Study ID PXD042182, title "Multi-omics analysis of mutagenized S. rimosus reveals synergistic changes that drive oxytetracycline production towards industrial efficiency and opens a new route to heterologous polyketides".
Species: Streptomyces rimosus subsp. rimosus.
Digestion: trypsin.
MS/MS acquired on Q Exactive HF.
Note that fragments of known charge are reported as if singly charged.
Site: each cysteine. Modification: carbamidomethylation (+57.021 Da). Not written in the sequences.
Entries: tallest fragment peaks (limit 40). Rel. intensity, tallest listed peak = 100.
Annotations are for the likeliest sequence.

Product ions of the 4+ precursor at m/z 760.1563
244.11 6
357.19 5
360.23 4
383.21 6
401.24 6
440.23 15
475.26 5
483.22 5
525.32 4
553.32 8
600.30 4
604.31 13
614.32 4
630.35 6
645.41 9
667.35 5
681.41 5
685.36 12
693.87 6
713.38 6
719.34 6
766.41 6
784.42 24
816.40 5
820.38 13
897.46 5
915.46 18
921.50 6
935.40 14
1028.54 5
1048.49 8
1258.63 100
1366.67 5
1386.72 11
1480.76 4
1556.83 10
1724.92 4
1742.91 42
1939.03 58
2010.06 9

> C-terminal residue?
Arginine (R)

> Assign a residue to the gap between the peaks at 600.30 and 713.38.
Gap: 113.08 | Match: leucine or isoleucine (L/I) | Residue mass: 113.08

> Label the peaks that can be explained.
475.26 → y4
604.31 → y5
719.34 → y6
820.38 → y7
935.40 → y8
1048.49 → y9
1258.63 → y11
1386.72 → y12
693.87 → y12 2+
1556.83 → y14
1742.91 → y15
921.50 → y16 2+
1939.03 → y17
2010.06 → y18
600.30 → b6
713.38 → b7
784.42 → b8
915.46 → b9
1028.54 → b10
685.36 → y12-NH3 2+
1724.92 → y15-H2O
766.41 → b8-H2O
897.46 → b9-H2O
244.11 → WG internal
357.19 → WGL internal
383.21 → PVW internal
440.23 → PVWG internal
681.41 → PVWGLK internal

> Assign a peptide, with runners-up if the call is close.
VDVQSALAMLAPVWGLKPLLDTDEQTAR
P(correct): 0.99

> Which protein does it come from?
citrate synthase (unknown stereospecificity) (citA3, A0ABY3Z0Q5), residues 77 to 104.

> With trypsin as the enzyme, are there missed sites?
Count: 0.

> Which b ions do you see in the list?
b6, b7, b8, b9 and b10.

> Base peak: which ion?
m/z: 1258.63 | Ion: y11 | Description: the last 11 residues (PLLDTDEQTAR), charge 1+